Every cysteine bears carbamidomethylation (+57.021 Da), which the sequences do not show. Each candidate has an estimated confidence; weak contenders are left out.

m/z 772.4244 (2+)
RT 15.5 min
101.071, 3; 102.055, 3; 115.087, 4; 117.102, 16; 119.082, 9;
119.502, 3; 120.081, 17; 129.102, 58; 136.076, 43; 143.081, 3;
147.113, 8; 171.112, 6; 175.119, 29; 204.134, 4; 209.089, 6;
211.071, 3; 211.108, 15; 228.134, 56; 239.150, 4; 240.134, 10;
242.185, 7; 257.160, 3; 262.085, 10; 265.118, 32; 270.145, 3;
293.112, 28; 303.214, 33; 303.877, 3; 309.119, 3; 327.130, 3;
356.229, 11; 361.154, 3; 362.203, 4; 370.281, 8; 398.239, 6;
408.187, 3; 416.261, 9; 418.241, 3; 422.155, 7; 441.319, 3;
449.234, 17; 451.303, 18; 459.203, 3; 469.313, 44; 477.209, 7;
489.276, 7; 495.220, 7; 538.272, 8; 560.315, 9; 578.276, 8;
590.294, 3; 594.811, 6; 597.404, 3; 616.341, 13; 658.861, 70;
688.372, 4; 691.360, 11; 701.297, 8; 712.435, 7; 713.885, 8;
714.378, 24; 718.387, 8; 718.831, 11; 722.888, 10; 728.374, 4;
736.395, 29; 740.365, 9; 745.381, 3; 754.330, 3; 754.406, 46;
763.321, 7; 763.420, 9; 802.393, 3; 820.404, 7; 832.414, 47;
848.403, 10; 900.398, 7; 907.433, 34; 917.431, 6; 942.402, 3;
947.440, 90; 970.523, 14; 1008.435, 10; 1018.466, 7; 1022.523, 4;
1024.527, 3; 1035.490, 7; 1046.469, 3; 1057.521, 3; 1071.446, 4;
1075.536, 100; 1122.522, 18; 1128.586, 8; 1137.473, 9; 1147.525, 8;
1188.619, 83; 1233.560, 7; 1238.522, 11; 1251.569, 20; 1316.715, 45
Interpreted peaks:
175.119,y1+ +R
416.261,y3+ +LQ
616.341,y5+ +AE
745.381,y6+ +E
832.414,y7+ +S
947.440,y8+ +D
1075.536,y9+ +K
538.272,y9++
1188.619,y10+ +L
594.811,y10++
1316.715,y11+ +K
658.861,y11++
722.888,y12++ +Q
228.134,b2+ +VQ
356.229,b3+ +K
469.313,b4+ +L
597.404,b5+ +K
712.435,b6+ +D
1128.586,b10+
1057.521,y9-H2O+
713.885,y12-H2O++
714.378,y12-NH3++
211.108,b2-NH3+
451.303,b4-H2O+
441.319,a4+
763.420,prec-H2O++
242.185,int KL
257.160,int QK
370.281,int KLK
101.071,imm(Q)
102.055,imm(E)
Rank 1: VQKLKDSEAELQR 0.99
Modified residues: none; Formula: C65H114N20O23; Theoretical neutral mass: 1542.8366 Da; Precursor mass error: -1.5 ppm; Bonds covered: 10 of 12; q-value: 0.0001
Likely also present: YEESQSELESSQK (2+, m/z 772.34): y1+ 147.113, b2+ 293.112, y3+ 362.203, b3+ 422.155, y4+ 449.234, y5+ 578.276, y6+ 691.360, y7+ 820.404, y8+ 907.433, y9+ 1035.490, y10+ 1122.522, y11+ 1251.569

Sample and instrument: Derived from Homo sapiens. The protease here was trypsin. The peptide ions were fragmented by HCD; the mass spectrometer was Q Exactive.